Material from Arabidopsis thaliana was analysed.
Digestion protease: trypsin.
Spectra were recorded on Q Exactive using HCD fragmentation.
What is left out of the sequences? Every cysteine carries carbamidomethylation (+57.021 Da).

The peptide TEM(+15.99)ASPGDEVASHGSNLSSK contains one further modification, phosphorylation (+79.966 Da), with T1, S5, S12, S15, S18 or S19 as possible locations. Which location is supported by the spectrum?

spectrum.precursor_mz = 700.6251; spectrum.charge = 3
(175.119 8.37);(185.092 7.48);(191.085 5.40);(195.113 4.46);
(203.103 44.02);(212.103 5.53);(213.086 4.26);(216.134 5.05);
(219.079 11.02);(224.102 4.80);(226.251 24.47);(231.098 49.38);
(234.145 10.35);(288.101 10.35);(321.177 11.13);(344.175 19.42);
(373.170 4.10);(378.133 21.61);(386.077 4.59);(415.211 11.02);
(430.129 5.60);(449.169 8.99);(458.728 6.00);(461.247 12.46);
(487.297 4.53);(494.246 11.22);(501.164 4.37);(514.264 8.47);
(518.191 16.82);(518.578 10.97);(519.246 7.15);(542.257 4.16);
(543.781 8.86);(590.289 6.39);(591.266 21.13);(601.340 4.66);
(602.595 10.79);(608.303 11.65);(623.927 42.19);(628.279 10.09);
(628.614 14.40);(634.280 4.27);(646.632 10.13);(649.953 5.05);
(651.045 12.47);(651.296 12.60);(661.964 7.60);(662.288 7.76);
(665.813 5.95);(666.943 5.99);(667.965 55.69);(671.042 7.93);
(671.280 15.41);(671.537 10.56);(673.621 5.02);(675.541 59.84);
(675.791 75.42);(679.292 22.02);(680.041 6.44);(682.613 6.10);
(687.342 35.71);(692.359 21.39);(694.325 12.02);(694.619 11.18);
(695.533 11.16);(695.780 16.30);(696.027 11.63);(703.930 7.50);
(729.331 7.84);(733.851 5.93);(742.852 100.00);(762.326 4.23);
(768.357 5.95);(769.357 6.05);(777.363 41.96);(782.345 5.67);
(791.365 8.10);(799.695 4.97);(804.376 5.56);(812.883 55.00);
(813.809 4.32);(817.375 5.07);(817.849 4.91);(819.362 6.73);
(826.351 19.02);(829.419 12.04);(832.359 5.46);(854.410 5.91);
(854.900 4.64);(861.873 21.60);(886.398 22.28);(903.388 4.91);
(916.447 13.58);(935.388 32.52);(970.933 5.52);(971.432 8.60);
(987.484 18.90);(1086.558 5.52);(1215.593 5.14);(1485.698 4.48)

The site is S5, and the peptide is written TEM(+15.99)AS(+79.97)PGDEVASHGSNLSSK. Modification at S5 explains b_2 at 231.098, b_3 at 378.133 and y_18(2+) at 935.388; modification at T1 does not. Compatible with y_15(2+) at 742.852, y_9 at 916.447 and y_10 at 987.484: S5. Not compatible: S12. On the basis of y_7 at 692.359, y_15(2+) at 742.852 and y_10 at 987.484, the site that fits is S5, not S15.

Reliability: 0.99
What each peak is:
191.085,int(M(+15.99)A-CO)
203.103,a_2
213.086,b_2-H2O
216.134,y_2-H2O
219.079,int(M(+15.99)A)
231.098,b_2
234.145,y_2
321.177,y_3
378.133,b_3
386.077,int(M(+15.99)AS(+79.97))
415.211,y_8(2+)
449.169,b_4
458.728,y_9(2+)
494.246,y_10(2+)
518.191,b_5-H3PO4
543.781,y_11(2+)
608.303,y_12(2+)
623.927,y_18(3+)
665.813,y_13(2+)
666.943,y_19(3+)
667.965,parent-H3PO4(3+)
679.292,parent-CH4SO(3+)
692.359,y_7
694.325,y_14(2+)
694.619,parent-H2O(3+)
733.851,y_15-H2O(2+)
742.852,y_15(2+)
777.363,y_16-H3PO4(2+)
812.883,y_17-H3PO4(2+)
826.351,y_16(2+)
829.419,y_8
861.873,y_17(2+)
886.398,y_18-H3PO4(2+)
903.388,y_18-CH4SO(2+)
916.447,y_9
935.388,y_18(2+)
987.484,y_10
1086.558,y_11
1215.593,y_12